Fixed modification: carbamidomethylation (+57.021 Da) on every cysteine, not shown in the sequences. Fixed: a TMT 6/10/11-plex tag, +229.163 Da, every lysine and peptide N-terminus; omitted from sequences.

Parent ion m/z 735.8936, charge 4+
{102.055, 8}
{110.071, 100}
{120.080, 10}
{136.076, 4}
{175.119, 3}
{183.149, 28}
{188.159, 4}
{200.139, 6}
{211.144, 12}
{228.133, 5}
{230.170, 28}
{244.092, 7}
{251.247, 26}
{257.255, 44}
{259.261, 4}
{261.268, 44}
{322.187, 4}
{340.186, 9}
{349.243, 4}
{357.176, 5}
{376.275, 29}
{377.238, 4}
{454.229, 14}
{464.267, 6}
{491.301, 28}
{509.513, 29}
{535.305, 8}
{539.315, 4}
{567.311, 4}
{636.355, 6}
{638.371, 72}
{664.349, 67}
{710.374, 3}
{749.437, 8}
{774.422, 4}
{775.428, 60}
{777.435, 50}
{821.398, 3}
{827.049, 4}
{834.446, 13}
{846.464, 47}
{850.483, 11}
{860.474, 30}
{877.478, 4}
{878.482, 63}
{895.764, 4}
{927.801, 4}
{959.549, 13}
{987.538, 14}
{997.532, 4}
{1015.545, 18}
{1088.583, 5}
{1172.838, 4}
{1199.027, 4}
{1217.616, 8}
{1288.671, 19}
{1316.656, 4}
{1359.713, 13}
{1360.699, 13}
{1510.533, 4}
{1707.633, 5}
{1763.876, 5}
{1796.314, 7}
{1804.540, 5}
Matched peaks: {"imm E": 102.055, "imm H": 110.071, "imm F": 120.080, "int PI-CO": 183.149, "int NI-CO": 200.139, "int PI": 211.144, "int NI": 228.133, "tag ion": 230.170, "int EN": 244.092, "int IAH": 322.187, "int PIE": 340.186, "a1": 349.243, "int IEN": 357.176, "y1": 376.275, "b1": 377.238, "int PIEN": 454.229, "b2": 464.267, "y2": 491.301, "b3": 535.305, "int PIENI": 567.311, "a4": 636.355, "y3": 638.371, "b4": 664.349, "a5": 749.437, "y4": 775.428, "b5": 777.435, "y5": 846.464, "a6": 850.483, "b6-H2O": 860.474, "b6": 878.482, "y6": 959.549, "a7": 987.538, "b7-H2O": 997.532, "b7": 1015.545, "y7": 1088.583, "y9": 1288.671, "y10": 1359.713}
Ranking:
* FSAELTHPIENIAAEEIAHFDK [99%]
Modified residues: only the fixed ones
Precursor error: +0.6 ppm
Backbone bonds with an ion: 16 of 21
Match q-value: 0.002
Termini: one end was not made by the enzyme
Residues the ladder does not order: P8-I12, A14-E15

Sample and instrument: The sample analysed here came from Mytilus galloprovincialis. Recorded for this sample: run type: fraction series; material: gills; mixed conditions: control, solvent control (acetone) and TDCPP 10 µg/L at 7 and 28 days; extract: high pH reversed-phase peptide fraction; fraction: fraction 5. For digestion, trypsin was used. MS/MS acquired on LTQ Orbitrap Elite.